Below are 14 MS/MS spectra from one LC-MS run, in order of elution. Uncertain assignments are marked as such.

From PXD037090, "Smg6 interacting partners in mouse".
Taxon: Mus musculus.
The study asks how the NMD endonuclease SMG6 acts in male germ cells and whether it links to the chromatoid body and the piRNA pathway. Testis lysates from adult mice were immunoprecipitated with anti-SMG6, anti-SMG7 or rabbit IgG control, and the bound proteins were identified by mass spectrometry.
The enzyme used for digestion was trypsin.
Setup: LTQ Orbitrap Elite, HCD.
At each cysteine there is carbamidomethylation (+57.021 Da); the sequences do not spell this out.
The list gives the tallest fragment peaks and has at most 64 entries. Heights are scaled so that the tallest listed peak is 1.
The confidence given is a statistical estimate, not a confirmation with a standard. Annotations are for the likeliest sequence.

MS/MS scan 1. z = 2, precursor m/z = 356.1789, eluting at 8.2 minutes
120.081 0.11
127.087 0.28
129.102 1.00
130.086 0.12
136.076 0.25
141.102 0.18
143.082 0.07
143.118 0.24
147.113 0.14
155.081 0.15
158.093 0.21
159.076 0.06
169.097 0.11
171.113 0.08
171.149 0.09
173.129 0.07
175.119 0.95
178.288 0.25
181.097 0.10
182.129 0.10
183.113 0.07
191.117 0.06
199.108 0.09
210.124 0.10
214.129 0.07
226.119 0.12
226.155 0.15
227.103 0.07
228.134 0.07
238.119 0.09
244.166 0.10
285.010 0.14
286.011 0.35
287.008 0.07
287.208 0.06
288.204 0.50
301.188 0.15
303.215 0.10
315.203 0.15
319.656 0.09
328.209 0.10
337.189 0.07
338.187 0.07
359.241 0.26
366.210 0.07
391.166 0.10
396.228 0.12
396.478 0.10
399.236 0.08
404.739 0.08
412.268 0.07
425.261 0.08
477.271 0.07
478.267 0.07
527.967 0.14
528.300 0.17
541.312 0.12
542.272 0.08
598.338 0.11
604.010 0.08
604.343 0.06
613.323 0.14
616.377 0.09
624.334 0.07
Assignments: none
Suggested sequence: none found

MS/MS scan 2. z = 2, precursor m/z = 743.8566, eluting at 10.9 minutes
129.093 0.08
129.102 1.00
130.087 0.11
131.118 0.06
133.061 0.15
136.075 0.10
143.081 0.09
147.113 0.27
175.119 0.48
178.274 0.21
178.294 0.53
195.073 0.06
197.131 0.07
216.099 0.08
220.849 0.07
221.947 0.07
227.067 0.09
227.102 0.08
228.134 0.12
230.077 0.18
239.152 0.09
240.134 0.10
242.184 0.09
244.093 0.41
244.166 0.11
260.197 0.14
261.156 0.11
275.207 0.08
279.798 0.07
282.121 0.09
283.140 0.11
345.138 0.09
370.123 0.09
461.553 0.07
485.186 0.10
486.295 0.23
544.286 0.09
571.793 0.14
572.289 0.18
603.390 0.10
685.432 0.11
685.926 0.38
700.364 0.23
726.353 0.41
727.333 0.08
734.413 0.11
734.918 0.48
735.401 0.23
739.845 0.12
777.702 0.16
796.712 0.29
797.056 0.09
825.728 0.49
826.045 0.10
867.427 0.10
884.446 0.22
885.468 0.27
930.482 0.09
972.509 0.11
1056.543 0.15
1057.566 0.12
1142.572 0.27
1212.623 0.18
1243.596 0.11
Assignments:
y(1)	147.113
y(8)	930.482
y(10)	1142.572
y(10)^2+	571.793
y(11)	1243.596
b(2)	244.093
b(3)	345.138
y(1)-H2O	129.102
y(1)-NH3	130.087
b(2)-NH3	227.067
a(2)	216.099
Suggested sequence: DQTPDENDQVVVK
Match confidence: low

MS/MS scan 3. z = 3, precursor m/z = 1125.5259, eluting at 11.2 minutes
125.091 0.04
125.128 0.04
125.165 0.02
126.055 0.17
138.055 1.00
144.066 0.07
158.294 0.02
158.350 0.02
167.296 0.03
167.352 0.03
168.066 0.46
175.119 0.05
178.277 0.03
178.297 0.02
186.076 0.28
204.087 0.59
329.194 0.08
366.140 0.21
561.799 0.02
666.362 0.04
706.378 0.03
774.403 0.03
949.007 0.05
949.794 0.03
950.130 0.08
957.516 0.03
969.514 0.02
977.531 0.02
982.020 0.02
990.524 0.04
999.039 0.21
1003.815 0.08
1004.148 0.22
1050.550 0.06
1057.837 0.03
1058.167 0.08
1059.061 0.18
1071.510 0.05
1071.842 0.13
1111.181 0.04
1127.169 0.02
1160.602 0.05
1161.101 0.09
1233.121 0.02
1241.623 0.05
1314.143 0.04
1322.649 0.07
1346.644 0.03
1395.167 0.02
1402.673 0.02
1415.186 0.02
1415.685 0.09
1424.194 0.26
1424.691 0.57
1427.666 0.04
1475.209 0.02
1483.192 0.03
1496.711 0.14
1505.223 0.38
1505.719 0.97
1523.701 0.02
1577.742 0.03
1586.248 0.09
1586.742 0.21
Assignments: none
Suggested sequence: unidentified

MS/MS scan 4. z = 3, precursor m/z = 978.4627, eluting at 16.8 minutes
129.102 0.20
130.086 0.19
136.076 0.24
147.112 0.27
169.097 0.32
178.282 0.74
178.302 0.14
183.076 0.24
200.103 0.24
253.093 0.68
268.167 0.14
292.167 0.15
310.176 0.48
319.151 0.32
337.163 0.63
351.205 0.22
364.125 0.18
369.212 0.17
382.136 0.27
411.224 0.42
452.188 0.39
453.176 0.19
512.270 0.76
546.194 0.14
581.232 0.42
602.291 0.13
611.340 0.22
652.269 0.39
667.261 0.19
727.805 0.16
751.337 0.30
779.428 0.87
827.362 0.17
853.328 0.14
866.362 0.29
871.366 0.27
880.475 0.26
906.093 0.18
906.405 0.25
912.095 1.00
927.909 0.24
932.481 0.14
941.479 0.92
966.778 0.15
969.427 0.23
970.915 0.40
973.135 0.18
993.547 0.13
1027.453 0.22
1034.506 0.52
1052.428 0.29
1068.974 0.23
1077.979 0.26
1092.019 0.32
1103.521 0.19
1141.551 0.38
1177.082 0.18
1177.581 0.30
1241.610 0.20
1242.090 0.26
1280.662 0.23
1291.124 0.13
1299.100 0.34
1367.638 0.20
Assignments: none
Suggested sequence: none found

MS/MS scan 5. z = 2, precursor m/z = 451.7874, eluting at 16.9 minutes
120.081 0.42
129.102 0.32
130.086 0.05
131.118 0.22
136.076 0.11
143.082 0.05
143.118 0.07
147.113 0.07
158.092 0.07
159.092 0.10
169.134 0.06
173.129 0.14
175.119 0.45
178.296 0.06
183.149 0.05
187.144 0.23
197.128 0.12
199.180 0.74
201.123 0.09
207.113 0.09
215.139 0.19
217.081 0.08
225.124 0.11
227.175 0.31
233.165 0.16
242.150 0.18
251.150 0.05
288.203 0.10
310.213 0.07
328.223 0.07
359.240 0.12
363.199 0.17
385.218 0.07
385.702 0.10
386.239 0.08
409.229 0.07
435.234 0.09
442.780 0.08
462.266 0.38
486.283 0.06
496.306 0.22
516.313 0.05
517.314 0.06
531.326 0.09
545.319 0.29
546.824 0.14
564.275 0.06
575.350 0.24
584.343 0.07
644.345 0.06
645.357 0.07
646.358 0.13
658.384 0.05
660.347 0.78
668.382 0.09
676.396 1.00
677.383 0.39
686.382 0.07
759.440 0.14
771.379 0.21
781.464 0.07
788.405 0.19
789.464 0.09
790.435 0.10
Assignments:
y(1)	175.119
y(3)	363.199
y(4)	462.266
y(5)	575.350
y(6)	676.396
b(2)	227.175
b(3)	328.223
y(1)-NH3	158.092
y(6)-H2O	658.384
y(7)-H2O^2+	386.239
b(3)-H2O	310.213
a(2)	199.180
precursor-H2O^2+	442.780
Suggested sequence: LLTLVSTR
Match confidence: high
Modified residues: none
Formula: C40H75N11O12
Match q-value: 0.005
Source protein: Bromodomain adjacent to zinc finger domain protein 1A (Baz1a, O88379)
Location: 625-632

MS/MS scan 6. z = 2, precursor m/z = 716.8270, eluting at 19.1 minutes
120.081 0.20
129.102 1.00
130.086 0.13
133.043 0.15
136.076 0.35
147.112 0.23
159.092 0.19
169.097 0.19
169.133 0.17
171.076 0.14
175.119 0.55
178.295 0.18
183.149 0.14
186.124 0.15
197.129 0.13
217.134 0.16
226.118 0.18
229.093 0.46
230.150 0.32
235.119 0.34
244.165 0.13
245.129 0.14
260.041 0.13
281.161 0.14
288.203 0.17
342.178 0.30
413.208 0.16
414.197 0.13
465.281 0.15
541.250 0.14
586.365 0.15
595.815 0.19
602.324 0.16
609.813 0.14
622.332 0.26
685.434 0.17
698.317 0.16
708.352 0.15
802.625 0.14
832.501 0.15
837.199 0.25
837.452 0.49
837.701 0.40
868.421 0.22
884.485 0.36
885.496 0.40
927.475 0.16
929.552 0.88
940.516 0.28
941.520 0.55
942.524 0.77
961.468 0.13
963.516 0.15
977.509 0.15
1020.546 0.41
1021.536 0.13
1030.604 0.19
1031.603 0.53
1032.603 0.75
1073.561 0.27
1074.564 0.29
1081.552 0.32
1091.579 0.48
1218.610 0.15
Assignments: none
Suggested sequence: unknown

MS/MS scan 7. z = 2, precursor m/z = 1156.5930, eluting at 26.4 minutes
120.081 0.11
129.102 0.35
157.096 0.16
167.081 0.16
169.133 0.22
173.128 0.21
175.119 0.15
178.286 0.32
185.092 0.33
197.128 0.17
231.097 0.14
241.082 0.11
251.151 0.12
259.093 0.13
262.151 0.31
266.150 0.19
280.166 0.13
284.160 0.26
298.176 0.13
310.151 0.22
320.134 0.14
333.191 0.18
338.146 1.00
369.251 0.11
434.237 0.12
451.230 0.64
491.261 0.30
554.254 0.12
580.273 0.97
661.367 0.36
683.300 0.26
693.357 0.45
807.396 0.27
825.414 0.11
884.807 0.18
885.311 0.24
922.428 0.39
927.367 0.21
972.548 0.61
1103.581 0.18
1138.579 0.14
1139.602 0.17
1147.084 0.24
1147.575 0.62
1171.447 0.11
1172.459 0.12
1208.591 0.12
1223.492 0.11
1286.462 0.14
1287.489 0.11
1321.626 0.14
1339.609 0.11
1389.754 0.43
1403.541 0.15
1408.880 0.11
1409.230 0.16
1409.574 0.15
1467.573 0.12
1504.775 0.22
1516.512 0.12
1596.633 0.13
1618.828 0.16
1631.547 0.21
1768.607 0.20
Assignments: none
Suggested sequence: unknown

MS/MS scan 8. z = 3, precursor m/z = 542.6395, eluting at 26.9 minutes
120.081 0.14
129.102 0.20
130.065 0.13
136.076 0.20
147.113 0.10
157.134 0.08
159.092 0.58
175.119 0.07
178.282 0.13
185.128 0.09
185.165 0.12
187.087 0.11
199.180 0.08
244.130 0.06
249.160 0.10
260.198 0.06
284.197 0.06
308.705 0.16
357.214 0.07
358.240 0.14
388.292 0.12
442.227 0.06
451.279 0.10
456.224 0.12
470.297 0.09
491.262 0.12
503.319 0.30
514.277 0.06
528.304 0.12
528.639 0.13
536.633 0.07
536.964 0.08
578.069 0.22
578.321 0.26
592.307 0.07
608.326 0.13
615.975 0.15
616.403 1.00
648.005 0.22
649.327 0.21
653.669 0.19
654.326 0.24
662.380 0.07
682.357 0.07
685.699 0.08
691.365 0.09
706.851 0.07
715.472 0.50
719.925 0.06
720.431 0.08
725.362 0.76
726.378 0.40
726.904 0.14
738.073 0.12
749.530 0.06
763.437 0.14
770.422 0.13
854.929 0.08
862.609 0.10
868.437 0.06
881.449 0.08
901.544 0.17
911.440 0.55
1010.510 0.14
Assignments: none
Suggested sequence: no peptide assigned

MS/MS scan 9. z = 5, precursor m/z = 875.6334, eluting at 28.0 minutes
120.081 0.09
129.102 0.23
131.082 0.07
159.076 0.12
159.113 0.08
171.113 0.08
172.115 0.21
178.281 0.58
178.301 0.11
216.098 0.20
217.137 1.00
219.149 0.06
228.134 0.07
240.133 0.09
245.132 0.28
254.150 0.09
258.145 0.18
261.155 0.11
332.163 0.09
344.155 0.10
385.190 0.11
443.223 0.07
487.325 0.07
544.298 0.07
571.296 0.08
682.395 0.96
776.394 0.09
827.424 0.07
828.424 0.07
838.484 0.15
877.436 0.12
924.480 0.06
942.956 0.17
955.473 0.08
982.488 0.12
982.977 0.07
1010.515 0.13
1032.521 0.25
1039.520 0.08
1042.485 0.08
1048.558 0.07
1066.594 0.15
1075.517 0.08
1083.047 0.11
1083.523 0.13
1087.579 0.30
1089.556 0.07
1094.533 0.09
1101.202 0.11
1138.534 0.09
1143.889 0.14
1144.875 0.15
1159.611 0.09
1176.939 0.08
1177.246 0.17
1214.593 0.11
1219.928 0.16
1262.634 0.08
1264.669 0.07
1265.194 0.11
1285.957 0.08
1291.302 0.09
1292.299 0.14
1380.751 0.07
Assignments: none
Suggested sequence: no confident match

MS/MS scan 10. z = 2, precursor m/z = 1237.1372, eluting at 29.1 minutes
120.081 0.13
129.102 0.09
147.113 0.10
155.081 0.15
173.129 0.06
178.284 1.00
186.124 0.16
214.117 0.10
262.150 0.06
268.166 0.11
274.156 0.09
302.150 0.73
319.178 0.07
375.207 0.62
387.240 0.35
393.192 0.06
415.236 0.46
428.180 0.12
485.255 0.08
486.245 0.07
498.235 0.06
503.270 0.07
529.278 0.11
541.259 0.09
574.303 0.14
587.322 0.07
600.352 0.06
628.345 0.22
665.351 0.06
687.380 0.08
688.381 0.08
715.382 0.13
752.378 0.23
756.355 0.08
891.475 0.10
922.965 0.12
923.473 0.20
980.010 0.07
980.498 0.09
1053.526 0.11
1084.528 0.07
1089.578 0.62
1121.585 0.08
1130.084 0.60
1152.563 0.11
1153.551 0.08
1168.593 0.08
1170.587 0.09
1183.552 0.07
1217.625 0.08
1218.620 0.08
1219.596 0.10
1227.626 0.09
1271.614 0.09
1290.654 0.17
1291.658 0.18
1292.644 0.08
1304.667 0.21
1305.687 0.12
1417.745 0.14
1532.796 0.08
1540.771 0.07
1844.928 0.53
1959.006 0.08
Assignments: none
Suggested sequence: no confident match
Some peaks fit a peptide that may have been co-isolated: NVPGFLPTNDLSQPTGFLAQPMK, charge 2, m/z 1236.63; its peaks: y(1) 147.113, b(2) 214.117, y(3) 375.207, y(5) 574.303, b(6) 628.345, y(8) 891.475, y(10) 1089.578, b(11) 1168.593, y(12) 1304.667, y(13) 1417.745, y(17) 1844.928

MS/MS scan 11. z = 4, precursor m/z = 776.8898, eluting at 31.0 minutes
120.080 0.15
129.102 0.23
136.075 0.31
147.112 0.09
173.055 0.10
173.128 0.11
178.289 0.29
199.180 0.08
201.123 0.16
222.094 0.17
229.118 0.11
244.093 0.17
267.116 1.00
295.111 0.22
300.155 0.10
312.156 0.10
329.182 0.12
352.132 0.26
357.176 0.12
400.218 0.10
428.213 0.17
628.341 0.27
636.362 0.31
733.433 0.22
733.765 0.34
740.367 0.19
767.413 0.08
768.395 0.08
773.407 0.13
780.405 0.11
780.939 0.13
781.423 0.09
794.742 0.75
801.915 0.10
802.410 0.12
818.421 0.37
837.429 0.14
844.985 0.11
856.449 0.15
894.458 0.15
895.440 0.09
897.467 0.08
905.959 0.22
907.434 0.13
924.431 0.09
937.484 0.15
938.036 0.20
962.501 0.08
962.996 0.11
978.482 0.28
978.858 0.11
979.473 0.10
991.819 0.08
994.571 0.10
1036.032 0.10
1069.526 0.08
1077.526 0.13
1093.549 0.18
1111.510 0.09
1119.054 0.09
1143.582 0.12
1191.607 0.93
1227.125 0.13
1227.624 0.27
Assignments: none
Suggested sequence: unknown

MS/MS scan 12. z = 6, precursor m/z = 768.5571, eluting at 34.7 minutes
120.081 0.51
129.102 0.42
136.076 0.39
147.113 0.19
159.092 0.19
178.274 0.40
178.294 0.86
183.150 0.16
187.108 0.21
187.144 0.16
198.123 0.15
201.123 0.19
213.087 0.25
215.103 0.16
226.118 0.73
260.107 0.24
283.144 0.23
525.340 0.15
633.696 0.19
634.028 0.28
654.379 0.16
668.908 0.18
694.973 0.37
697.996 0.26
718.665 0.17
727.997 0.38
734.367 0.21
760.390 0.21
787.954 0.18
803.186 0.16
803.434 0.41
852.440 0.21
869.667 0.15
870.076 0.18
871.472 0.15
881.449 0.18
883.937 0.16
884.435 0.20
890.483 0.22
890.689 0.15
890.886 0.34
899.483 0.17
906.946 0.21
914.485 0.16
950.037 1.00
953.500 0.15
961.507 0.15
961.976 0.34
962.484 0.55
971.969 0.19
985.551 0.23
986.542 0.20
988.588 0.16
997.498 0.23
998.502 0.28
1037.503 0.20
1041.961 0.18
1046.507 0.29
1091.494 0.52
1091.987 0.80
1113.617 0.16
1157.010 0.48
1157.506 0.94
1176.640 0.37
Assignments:
y(1)	147.113
y(16)^2+	950.037
y(16)^3+	633.696
y(17)^2+	985.551
b(16)^2+	1041.961
b(16)^3+	694.973
b(17)^2+	1091.494
b(17)^3+	727.997
b(18)^2+	1157.010
y(1)-H2O	129.102
Imm-F	120.081
Imm-Y	136.076
Imm-W	159.092
y(16)^3+ 13C	634.028
b(17)^2+ 13C	1091.987
b(18)^2+ 13C	1157.506
Suggested sequence: WAYHDHAFWTLPHPYCVMPQVAPDLYAELQKAHLILFK
Match confidence: low

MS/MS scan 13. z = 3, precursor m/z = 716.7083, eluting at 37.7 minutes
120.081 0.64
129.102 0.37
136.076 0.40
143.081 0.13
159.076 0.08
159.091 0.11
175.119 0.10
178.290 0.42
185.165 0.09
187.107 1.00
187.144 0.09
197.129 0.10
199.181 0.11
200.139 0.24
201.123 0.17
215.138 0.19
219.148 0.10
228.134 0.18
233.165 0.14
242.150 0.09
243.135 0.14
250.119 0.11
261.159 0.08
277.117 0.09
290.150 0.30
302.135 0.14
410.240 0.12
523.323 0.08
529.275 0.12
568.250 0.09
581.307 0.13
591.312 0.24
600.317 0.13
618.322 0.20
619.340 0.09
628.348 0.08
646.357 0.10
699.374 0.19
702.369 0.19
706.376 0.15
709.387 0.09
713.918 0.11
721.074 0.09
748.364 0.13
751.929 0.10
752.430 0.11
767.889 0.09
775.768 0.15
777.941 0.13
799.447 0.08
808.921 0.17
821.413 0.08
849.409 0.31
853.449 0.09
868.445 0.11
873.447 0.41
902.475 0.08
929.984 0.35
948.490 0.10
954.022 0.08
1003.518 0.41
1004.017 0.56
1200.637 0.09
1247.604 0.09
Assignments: none
Suggested sequence: no confident match

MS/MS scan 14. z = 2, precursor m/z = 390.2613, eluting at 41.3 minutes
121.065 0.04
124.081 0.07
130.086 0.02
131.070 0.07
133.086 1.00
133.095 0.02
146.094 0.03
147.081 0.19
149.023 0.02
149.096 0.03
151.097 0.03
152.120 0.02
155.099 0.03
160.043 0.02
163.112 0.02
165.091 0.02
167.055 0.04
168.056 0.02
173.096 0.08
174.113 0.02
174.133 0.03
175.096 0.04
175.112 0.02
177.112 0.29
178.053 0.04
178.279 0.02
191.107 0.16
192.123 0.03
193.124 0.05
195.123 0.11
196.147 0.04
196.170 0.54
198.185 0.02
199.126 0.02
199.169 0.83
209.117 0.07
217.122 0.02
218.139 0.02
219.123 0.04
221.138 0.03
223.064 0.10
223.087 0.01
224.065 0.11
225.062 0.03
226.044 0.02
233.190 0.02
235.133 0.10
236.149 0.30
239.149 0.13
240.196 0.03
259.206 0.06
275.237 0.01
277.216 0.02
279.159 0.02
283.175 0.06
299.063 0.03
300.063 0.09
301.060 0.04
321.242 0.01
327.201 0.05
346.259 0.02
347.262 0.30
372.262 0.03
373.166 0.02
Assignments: none
Suggested sequence: no confident match